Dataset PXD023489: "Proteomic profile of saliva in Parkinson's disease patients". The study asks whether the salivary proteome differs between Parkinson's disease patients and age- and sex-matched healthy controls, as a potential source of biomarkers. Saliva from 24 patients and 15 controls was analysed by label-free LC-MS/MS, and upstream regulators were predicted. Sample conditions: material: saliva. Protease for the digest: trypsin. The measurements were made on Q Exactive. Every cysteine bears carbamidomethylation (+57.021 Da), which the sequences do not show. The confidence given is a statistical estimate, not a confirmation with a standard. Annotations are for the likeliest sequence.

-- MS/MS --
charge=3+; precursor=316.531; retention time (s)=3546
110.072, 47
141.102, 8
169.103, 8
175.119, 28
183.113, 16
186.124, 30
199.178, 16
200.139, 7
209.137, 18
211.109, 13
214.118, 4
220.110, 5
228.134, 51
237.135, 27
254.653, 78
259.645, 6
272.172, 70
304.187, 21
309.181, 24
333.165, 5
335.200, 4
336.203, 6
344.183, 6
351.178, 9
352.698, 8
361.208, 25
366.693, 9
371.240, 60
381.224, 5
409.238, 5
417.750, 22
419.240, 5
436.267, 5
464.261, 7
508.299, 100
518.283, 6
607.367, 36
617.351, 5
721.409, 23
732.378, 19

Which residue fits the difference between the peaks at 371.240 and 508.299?
Between the peaks lies a gap of 137.059, matching histidine (H), for which the residue mass is 137.059.

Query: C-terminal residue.
Arginine (R).

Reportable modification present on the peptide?
No.

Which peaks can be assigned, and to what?
y(1) +R at 175.12; y(2) +P at 272.17; y(3) +V at 371.24; y(3)^2 at 186.12; y(4) +H at 508.30; y(4)^2 at 254.65; y(5) +V at 607.37; y(5)^2 at 304.19; y(6) +N at 721.41; y(6)^2 at 361.21; y(7)^2 +L at 417.75; y(6)-NH3^2 at 352.70; y(7)-NH3^2 at 409.24; a(2) at 199.18; int(LN-CO) at 200.14; int(NV) at 214.12; int(LN) at 228.13; int(VH) at 237.14; int(VHV) at 336.20; int(NVH) at 351.18; int(LNVH) at 464.26; imm(H) at 110.07

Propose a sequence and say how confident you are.
ILNVHVPR
Estimated probability: 99%
Not ruled out: none in contention

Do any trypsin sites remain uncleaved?
Zero missed sites.

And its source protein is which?
BPI fold-containing family B member 2 (BPIFB2, Q8N4F0), residues 71 to 78.